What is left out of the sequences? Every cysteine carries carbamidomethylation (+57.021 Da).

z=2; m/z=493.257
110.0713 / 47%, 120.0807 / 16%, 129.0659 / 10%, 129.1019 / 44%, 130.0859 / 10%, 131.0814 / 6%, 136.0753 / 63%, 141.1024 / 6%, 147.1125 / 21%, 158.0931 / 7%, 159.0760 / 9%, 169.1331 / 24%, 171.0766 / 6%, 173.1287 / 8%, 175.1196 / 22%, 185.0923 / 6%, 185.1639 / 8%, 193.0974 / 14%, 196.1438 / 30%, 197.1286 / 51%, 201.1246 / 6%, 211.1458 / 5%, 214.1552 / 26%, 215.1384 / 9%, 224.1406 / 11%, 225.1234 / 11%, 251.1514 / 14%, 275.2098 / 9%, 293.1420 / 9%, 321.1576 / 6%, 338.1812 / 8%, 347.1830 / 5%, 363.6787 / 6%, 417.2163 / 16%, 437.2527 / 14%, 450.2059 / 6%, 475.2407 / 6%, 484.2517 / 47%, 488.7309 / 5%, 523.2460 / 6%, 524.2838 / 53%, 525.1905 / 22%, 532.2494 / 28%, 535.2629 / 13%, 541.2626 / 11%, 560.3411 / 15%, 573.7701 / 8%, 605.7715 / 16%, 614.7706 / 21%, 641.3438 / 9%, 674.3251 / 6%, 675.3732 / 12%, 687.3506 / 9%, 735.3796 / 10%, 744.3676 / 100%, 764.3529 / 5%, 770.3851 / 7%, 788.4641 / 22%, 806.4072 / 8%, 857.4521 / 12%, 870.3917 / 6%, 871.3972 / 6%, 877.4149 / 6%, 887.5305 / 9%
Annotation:
- 175.1196: y1
- 338.1812: y2
- 437.2527: y3
- 524.2838: y4
- 687.3506: y5
- 744.3676: y6
- 857.4521: y7
- 158.0931: y1-NH3
- 321.1576: y2-NH3
- 363.6787: y6-H2O^2
- 224.1406: b2-H2O
- 225.1234: b2-NH3
- 214.1552: a2
- 484.2517: parent-H2O^2
- 136.0753: immonium Y
Shortlist:
* QLGYSVYR | 99%
Chemical formula: C45H68N12O13
Theoretical neutral mass: 984.5029 Da
Share of listed intensity explained: 38%
Bond coverage: 7 of 7
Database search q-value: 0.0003
Neutral mass: 984.499 Da
Order not fixed by the main ion series: none

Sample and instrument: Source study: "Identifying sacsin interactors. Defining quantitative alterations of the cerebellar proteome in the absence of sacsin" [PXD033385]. Organisms in this study: Homo sapiens and Mus musculus. The sample: strain: C57BL/6; material: cerebellum; genotype: wild type; extract: whole tissue lysate (8 M urea); method: Orbitrap Exploris 480. Digestion of the proteins employed trypsin. Fragmentation: HCD.